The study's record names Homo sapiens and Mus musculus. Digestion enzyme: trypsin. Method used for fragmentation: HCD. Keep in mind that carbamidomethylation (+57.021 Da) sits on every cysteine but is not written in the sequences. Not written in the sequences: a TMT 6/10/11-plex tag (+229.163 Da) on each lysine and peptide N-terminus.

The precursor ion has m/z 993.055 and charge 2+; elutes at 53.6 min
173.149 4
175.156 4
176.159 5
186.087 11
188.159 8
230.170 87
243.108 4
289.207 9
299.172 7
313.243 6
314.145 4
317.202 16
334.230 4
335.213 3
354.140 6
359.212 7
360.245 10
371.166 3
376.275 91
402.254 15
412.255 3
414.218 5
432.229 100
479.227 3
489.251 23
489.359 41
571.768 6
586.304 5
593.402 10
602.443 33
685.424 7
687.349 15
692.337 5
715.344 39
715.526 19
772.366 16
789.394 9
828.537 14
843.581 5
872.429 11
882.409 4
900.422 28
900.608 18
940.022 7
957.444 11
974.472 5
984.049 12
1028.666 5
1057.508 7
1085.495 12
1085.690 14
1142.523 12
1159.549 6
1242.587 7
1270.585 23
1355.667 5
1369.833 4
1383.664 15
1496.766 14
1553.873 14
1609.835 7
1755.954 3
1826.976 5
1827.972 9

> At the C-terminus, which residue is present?
The residue is lysine (K).

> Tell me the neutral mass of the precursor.
Using (m/z − 1.00728) × 2, the mass is 1984.095 Da.

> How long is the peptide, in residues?
Length: 15 residues.

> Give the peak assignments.
ion	m/z
GQ internal	186.087
cleaved tag	230.170
GQG internal	243.108
a1	289.207
GQL internal	299.172
QGQ internal	314.145
b1	317.202
GQGQ internal	371.166
y1	376.275
GQLL internal	412.255
b2-H2O	414.218
b2	432.229
b3	489.251
y2	489.359
b4	586.304
y3	602.443
a5	687.349
b5	715.344
y4	715.526
b6	772.366
y5	843.581
a7	872.429
b7-H2O	882.409
b7	900.422
y6	900.608
b8	957.444
precursor-H2O++	984.049
y7	1028.666
a9	1057.508
b9	1085.495
y8	1085.690
b10	1142.523
a11	1242.587
b11	1270.585
a12	1355.667
b12	1383.664
b13	1496.766
y13	1553.873
b14	1609.835

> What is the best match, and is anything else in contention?
SDGPEGQGQGQLLIK [0.99]